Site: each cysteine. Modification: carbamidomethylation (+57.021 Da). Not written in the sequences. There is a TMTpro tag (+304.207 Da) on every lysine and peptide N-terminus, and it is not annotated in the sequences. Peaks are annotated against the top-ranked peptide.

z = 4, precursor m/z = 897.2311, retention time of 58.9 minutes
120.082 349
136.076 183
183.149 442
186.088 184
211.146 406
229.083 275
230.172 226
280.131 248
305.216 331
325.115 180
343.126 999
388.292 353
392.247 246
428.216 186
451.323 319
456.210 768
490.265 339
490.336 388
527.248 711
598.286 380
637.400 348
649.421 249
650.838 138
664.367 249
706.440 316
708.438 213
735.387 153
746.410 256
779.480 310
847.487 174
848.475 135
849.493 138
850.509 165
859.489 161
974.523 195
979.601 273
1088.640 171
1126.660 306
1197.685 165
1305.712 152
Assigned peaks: y1 (451.32), y3 (649.42), y4 (706.44), y8 (1088.64), b1 (392.25), b4 (746.41), b5 (859.49), b6 (974.52), imm. F (120.08), intact tag (305.22)
Top hit: SPQELDQGTGAALCFFNPLFPGDLGPTK
Probability: 0.90
PTMs: only the fixed ones
Molecular formula: C150[13C]14H251N35[15N]4O48S
Precursor error: +13.4 ppm
Intensity explained: 22%
Backbone bonds with an ion: 8 of 27
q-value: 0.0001
Source protein: Ras and Rab interactor 1 (Rin1, Q921Q7)
Protein's organism: Mus musculus
Order taken from the database: P2-E4, Q7-F20, P21-L24, P26-T27

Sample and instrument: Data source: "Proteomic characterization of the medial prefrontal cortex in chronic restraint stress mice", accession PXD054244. This one is from Mus musculus. Conditions of this sample: material: medial prefrontal cortex. The sample was digested using trypsin. What were the spectra measured on? Orbitrap Fusion Lumos.